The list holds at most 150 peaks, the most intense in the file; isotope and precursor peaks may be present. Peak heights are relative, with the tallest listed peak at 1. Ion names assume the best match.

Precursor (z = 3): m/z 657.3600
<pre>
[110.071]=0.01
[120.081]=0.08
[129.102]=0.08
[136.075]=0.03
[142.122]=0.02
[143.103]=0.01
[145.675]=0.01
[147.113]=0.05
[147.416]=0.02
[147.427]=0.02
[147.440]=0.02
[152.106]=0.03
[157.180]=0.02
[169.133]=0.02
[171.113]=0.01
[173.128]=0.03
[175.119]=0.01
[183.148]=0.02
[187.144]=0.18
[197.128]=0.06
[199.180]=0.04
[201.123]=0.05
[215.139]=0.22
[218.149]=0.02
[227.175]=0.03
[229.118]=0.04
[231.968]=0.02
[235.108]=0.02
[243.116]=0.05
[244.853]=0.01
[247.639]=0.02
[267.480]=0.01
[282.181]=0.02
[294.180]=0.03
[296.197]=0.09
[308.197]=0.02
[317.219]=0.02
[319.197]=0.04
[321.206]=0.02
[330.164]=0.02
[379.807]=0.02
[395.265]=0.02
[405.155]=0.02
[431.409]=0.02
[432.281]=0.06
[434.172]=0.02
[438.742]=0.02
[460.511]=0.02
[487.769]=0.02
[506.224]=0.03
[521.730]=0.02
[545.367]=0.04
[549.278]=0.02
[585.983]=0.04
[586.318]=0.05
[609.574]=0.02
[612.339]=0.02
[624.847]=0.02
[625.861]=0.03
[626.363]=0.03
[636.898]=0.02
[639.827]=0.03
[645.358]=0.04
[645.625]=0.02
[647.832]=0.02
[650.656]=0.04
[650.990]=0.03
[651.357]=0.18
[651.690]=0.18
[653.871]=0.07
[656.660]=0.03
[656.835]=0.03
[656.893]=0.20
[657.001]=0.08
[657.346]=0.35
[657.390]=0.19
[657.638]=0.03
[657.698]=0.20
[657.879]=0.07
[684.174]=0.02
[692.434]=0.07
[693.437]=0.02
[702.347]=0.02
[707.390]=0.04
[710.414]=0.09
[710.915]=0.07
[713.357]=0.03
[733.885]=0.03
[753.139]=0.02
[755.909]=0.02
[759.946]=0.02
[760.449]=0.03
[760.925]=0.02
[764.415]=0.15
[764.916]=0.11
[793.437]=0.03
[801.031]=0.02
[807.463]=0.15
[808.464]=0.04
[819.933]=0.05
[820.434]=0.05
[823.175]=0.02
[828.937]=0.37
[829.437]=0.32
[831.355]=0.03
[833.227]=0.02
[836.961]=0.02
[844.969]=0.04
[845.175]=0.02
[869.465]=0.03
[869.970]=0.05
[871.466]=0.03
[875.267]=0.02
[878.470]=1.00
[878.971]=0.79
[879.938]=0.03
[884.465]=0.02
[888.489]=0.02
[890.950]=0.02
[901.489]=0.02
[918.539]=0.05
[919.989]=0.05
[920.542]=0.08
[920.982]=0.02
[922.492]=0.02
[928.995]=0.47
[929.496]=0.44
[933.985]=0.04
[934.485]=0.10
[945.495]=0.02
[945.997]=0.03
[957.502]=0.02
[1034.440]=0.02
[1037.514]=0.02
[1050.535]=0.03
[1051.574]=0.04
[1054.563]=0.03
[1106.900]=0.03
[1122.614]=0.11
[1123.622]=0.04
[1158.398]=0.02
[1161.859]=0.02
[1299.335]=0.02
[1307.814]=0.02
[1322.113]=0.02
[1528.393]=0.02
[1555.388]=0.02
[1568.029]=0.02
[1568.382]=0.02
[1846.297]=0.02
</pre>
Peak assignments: y15^2 (878.470); y15^2+i (878.971); y16^2 (928.995); y16^2+i (929.496); y14^2 (828.937); y14^2+i (829.437); b2 (215.139); precursor-18^3+i (651.690); precursor-18^3 (651.357); a2 (187.144); y7 (807.463); y13^2 (764.415); y13^2+i (764.916); y10 (1122.614); b3-18 (296.197); imm(F) (120.081); y1-18 (129.102); y8 (920.542); y6 (692.434); y4 (432.281); b2-18 (197.128); y15^3+i (586.318); y14-18^2 (819.933); y2-17 (201.123); y16-18^2 (919.989); y14-18^2+i (820.434); y1 (147.113); y15-18^2+i (869.970); y10+i (1123.622); y15^3 (585.983); y3 (319.197); VE internal (229.118); LL-28 internal (199.180); y5 (545.367); y12^2 (707.390); y7+i (808.464); b9 (1050.535); y15-18^2 (869.465); y11^2 (625.861); b11^2 (639.827); b12^2 (713.357); y11^2+i (626.363); imm(Y) (136.075); LL internal (227.175); VENY internal (506.224); y6+i (693.437); TVE internal (330.164); y13-17^2 (755.909); y2 (218.149); b6-18 (702.347)
Peptide matches:
1. LTVENYKAMLDFLLTAK, probability 99%
Error: -0.6 ppm
Explained intensity: 64%
Bond coverage: 15 of 16
Measured neutral mass: 1969.058 Da
Order not fixed by the main ion series: A8-M9

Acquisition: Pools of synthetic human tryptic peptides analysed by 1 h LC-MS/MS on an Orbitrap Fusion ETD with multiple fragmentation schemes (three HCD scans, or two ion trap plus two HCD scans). Sample conditions: run type: standard. The data were collected using HCD fragmentation. The peptides are synthetic standards.